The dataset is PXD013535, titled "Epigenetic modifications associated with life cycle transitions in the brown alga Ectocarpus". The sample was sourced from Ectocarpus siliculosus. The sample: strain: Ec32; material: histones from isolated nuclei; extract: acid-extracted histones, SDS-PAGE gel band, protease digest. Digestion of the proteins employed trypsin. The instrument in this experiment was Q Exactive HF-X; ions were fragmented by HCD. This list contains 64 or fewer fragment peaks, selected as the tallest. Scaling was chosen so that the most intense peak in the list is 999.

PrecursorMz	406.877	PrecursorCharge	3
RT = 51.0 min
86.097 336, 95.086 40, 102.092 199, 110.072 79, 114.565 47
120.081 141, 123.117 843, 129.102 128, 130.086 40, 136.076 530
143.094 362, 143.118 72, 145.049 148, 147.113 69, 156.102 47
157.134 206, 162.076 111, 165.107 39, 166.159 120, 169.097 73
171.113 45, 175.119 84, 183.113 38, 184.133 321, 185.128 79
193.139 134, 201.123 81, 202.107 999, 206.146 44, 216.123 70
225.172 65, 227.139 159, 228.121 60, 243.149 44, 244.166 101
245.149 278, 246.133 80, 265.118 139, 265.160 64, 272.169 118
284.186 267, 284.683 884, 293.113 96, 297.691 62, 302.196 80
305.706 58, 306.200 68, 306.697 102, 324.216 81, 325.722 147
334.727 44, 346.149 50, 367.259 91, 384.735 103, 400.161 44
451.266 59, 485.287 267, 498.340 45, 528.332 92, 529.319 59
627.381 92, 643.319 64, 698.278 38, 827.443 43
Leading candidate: YEVALDFHPK
P(correct): 99%
Alternative assignments: none
Modified residues: none; Molecular formula: C58H83N13O16; Calculated monoisotopic mass: 1217.6081 Da; Bond coverage: 5 of 9; Species: Ectocarpus siliculosus; Precursor neutral mass: 1217.609 Da; Stretches of unproven order: Y1-E2, A4-L5, D6-H8
Marked peaks:
| m/z | ion |
|---|---|
| 86.097 | L/I immonium |
| 110.072 | H immonium |
| 120.081 | F immonium |
| 129.102 | y1-H2O |
| 130.086 | y1-NH3 |
| 136.076 | Y immonium |
| 147.113 | y1 |
| 227.139 | y2-NH3 |
| 244.166 | y2 |
| 265.118 | a2 |
| 293.113 | b2 |
| 643.319 | y5 |
| 827.443 | y7 |